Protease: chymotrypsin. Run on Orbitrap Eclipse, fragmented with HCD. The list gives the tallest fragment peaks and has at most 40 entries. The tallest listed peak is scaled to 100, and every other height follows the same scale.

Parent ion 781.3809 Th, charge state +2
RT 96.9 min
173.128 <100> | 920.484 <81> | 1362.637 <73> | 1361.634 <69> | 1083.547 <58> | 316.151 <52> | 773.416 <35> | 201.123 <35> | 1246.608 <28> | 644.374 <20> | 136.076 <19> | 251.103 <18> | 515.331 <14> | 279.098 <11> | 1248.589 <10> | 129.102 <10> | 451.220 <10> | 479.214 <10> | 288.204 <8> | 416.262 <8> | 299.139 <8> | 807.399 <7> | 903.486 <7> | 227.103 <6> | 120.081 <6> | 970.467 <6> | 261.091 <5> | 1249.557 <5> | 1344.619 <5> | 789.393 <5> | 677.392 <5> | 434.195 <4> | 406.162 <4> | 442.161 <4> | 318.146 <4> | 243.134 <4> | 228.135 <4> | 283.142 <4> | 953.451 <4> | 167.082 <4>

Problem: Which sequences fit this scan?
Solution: TVDYYFEEVQRL (high, 99%)

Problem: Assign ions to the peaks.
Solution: 173.128 = a2 | 920.484 = y7 | 1362.637 = y10 iso1 | 1361.634 = y10 | 1083.547 = y8 | 316.151 = b3 | 773.416 = y6 | 201.123 = b2 | 1246.608 = y9 | 644.374 = y5 | 136.076 = imm Y | 251.103 = int DY-CO | 515.331 = y4 | 279.098 = int DY | 451.220 = a4 | 479.214 = b4 | 288.204 = y2 | 416.262 = y3 | 120.081 = imm F | 1344.619 = y10-NH3 | 406.162 = int FEE | 442.161 = int DYY | 228.135 = int VQ

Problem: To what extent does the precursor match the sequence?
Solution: Calculation gives m/z 781.3803, hence an error of +0.8 ppm.

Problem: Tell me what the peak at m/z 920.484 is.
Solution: Ion y7 is the peak at m/z 920.484: the last 7 residues (FEEVQRL), charge 1+.